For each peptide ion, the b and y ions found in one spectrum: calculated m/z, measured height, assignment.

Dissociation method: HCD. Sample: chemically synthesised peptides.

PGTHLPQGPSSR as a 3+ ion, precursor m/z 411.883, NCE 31
364.688 (100.00) [y7++],
503.257 (90.67) [y5],
393.188 (86.38) [b4],
175.119 (86.18) [y1],
728.369 (55.13) [y7],
506.272 (37.84) [b5],
366.195 (28.22) [b7++],
631.316 (24.07) [y6],
446.236 (22.38) [y4],
223.622 (22.29) [y4++],
568.794 (21.83) [y11++],
349.183 (19.09) [y3],
155.081 (18.98) [b2],
262.151 (12.27) [y2],
197.098 (8.86) [b4++],
302.166 (8.06) [b6++],
540.283 (6.60) [y10++],
394.706 (5.06) [b8++],
841.453 (5.00) [y8],
253.640 (4.52) [b5++],
603.325 (3.32) [b6],
252.132 (3.12) [y5++],
443.233 (2.74) [b9++],
788.405 (2.01) [b8],
885.458 (0.62) [b9]

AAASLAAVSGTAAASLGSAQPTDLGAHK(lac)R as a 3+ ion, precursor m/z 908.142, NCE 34
1066.564 (100.00) [y9],
1409.713 (51.61) [y13],
753.437 (30.05) [y6],
1265.660 (20.70) [y11],
1609.829 (20.37) [y15],
1522.797 (18.97) [y14],
640.353 (17.96) [y5],
301.151 (17.11) [b4],
143.081 (16.03) [b2],
1194.623 (15.67) [y10],
414.235 (15.60) [b5],
1352.692 (14.92) [y12],
485.272 (13.93) [b6],
214.119 (13.66) [b3],
175.119 (12.90) [y1],
1034.525 (12.17) [y21++],
375.235 (10.49) [y2],
512.294 (10.05) [y3],
1680.866 (10.02) [y16],
556.309 (8.53) [b7],
1155.096 (6.79) [y24++],
1119.577 (6.73) [y23++],
991.008 (6.46) [y20++],
1751.903 (5.71) [y17],
1084.059 (5.08) [y22++],
969.511 (4.98) [y8],
583.331 (4.58) [y4],
876.455 (4.51) [y17++],
868.464 (4.36) [y7],
655.377 (4.23) [b8],
705.360 (3.55) [y13++],
799.431 (3.45) [b10],
533.786 (3.25) [y9++],
911.974 (2.96) [y18++],
1753.908 (2.65) [b21],
805.418 (2.45) [y15++],
962.498 (2.18) [y19++],
761.902 (1.95) [y14++],
1211.638 (1.81) [y25++],
742.409 (1.79) [b9]

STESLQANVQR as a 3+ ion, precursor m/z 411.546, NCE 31
587.326 (100.00) [y5],
516.289 (88.09) [y4],
402.246 (87.55) [y3],
175.119 (71.24) [y1],
303.178 (57.62) [y2],
405.162 (43.33) [b4],
189.087 (43.19) [b2],
318.130 (29.93) [b3],
294.167 (20.87) [y5++],
715.385 (18.91) [y6],
518.246 (18.33) [b5],
646.304 (12.82) [b6],
717.341 (5.88) [b7],
201.627 (4.25) [y3++],
915.501 (3.17) [y8],
831.384 (2.28) [b8],
258.648 (1.72) [y4++],
358.196 (1.72) [y6++],
414.738 (1.62) [y7++],
828.469 (0.65) [y7]

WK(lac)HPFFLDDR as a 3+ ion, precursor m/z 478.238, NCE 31
290.146 (100.00) [y2],
665.325 (76.86) [y5],
524.262 (59.38) [b3],
175.119 (55.96) [y1],
518.257 (45.39) [y4],
909.446 (38.99) [y7],
405.173 (33.69) [y3],
812.394 (26.81) [y6],
455.227 (24.54) [y7++],
387.203 (16.24) [b2],
623.814 (8.07) [y9++],
384.695 (6.76) [b5++],
768.383 (6.44) [b5],
621.314 (5.04) [b4],
523.756 (4.40) [y8++],
259.632 (3.86) [y4++],
311.161 (3.44) [b4++],
458.229 (3.34) [b6++],
915.451 (2.73) [b6],
262.634 (1.86) [b3++],
333.166 (1.48) [y5++],
406.701 (0.92) [y6++],
629.798 (0.07) [b9++]

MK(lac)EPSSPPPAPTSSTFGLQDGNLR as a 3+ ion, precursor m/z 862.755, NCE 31
461.206 (100.00) [b3],
872.458 (91.02) [y8],
1019.527 (90.09) [y9],
332.164 (56.49) [b2],
574.294 (55.91) [y5],
927.971 (50.24) [y18++],
459.267 (48.63) [y4],
815.437 (45.39) [y7],
175.119 (45.02) [y1],
702.353 (43.75) [y6],
645.291 (35.91) [b5],
879.444 (35.79) [y17++],
732.323 (26.39) [b6],
1207.607 (26.29) [y11],
463.718 (22.11) [b8++],
408.222 (21.42) [y7++],
784.369 (19.19) [b15++],
1120.575 (17.22) [y10],
1395.686 (15.61) [y13],
415.192 (14.23) [b7++],
510.267 (13.68) [y9++],
646.813 (13.39) [b12++],
288.203 (11.57) [y2],
746.873 (11.55) [y14++],
1294.639 (10.99) [y12],
512.244 (9.27) [b9++],
830.918 (8.37) [y16++],
1128.051 (6.36) [y22++],
596.289 (5.75) [b11++],
1563.776 (3.19) [y15],
1064.499 (1.74) [b20++],
1492.739 (1.53) [y14]